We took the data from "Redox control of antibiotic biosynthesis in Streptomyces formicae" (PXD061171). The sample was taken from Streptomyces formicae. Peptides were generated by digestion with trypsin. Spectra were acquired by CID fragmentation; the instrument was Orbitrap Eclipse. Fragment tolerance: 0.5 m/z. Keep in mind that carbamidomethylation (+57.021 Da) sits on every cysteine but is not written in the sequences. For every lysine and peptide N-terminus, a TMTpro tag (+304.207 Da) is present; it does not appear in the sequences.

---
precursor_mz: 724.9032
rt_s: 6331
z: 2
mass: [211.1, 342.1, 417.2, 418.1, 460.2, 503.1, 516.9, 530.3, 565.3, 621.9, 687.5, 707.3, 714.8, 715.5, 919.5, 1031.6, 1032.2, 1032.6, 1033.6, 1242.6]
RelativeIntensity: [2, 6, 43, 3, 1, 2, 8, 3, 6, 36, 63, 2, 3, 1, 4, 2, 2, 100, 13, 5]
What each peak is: 417.2 y4, 418.1 y4 M+1, 516.9 b7++, 530.3 y5, 919.5 b6, 1032.6 b7, 1033.6 b7 M+1, 1242.6 b9
Suggested sequence: ADLSDLLPIMG
P(correct): 90%
Calculated mass: 1447.7917 Da | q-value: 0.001